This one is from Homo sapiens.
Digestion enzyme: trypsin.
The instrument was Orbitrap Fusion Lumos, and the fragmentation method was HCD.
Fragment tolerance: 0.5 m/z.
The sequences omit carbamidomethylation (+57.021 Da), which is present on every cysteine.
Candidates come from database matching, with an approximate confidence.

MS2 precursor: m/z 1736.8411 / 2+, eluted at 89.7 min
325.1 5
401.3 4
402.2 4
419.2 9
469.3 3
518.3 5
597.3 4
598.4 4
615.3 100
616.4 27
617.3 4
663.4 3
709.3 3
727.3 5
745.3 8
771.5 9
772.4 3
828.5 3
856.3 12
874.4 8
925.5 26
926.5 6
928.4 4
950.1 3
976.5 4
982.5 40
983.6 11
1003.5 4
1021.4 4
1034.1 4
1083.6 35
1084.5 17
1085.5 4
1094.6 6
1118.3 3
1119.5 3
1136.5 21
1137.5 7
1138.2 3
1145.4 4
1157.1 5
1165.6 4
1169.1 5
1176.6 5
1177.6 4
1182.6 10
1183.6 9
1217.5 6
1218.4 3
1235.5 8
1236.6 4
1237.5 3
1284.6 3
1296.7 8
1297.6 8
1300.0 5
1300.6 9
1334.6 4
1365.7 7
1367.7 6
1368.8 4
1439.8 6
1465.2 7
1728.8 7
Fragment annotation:
* 419.2 = y(4)
* 518.3 = y(5) +V
* 615.3 = y(6) +P
* 771.5 = y(8) +GV
* 828.5 = y(9) +G
* 925.5 = y(10) +P
* 982.5 = y(11) +G
* 1083.6 = y(12) +T
* 1182.6 = y(13) +V
* 1296.7 = y(14) +N
* 1367.7 = y(15) +A
* 1169.1 = y(25)++
* 1300.6 = y(27)++ +FD
* 745.3 = b(8)
* 874.4 = b(9) +E
* 1021.4 = b(10) +F
* 1136.5 = b(11) +D
* 1235.5 = b(12) +V
* 1334.6 = b(13) +V
* 401.3 = y(4)-H2O
* 597.3 = y(6)-H2O
* 598.4 = y(6)-NH3
* 1165.6 = y(13)-NH3
* 727.3 = b(8)-H2O
* 856.3 = b(9)-H2O
* 1003.5 = b(10)-H2O
* 1217.5 = b(12)-H2O
* 616.4 = y(6) M+1
* 772.4 = y(8) M+1
* 926.5 = y(10) M+1
* 983.6 = y(11) M+1
* 1084.5 = y(12) M+1
* 1137.5 = b(11) M+1
* 1218.4 = b(12)-H2O M+1
* 1236.6 = b(12) M+1
* 1368.8 = y(15) M+1
Sequence: SVGDGETVEFDVVEGEKGAEAANVTGPGGVPVQGSK
Estimated confidence: secure
Not ruled out: -
Elemental formula: C147H234N40O57
Matched intensity: 77%
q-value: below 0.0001
Source protein: Y-box-binding protein 1 (YBX1, P67809)
Residues: 102-137
Taxon: Homo sapiens